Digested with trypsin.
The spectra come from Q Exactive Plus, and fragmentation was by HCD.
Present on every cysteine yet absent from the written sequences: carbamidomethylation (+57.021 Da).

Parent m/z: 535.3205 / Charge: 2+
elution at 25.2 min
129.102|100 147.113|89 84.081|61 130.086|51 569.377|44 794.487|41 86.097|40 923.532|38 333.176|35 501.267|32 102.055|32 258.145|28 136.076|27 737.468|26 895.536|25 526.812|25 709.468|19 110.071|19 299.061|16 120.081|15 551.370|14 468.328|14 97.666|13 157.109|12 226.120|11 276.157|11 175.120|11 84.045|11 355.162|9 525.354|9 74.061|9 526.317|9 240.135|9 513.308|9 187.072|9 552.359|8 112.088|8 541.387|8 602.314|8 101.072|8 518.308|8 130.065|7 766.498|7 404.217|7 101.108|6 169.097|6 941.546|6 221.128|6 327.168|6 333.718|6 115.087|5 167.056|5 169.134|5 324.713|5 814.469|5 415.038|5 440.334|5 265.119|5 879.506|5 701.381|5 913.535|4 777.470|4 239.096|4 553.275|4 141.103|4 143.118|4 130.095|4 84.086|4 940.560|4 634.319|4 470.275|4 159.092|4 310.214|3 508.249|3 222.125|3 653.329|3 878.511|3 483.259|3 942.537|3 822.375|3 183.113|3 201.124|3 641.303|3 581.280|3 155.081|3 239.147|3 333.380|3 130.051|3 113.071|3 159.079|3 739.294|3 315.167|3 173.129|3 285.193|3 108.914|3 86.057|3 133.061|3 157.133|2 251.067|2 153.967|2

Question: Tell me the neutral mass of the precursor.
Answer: Computed: 1068.626 Da. Method: (m/z − 1.00728) × 2.

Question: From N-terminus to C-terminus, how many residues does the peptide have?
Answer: 10 residues long.

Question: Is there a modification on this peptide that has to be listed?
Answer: None.

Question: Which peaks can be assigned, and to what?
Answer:
147.113,y1 +K
276.157,y2 +E
333.176,y3 +G
404.217,y4 +A
501.267,y5 +P
602.314,y6 +T
701.381,y7 +V
814.469,y8 +I
913.535,y9 +V
468.328,b4
569.377,b5 +T
285.193,b5 2+
333.718,b6 2+ +P
737.468,b7 +A
794.487,b8 +G
923.532,b9 +E
129.102,y1-H2O
130.086,y1-NH3
258.145,y2-H2O
315.167,y3-H2O
483.259,y5-H2O
239.147,b2-NH3
551.370,b5-H2O
324.713,b6-H2O 2+
777.470,b8-NH3
440.334,a4
709.468,a7
766.498,a8
895.536,a9
526.317,precursor-H2O 2+
526.812,precursor-NH3 2+
141.103,int(PA-CO)
169.097,int(PA)
173.129,int(VT-CO)
183.113,int(VT-H2O)
187.072,int(GE)
201.124,int(VT)
226.120,int(PAG)
327.168,int(TPAG)
355.162,int(PAGE)
74.061,imm. T
84.045,imm. E-H2O
84.081,imm. K-NH3
86.097,imm. L/I
101.108,imm. K
102.055,imm. E
112.088,imm. R-NH3

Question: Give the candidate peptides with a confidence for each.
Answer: RVIVTPAGEK
Chance of being right: 99%

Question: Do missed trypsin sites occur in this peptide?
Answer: Total missed: 1 (after R1).

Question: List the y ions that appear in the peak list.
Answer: y1, y2, y3, y4, y5, y6, y7, y8 and y9.

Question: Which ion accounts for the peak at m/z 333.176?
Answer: m/z 333.176 corresponds to y3, i.e. the last 3 residues (GEK), charge 1+.

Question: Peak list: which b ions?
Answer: b4, b5, b6, b7, b8 and b9.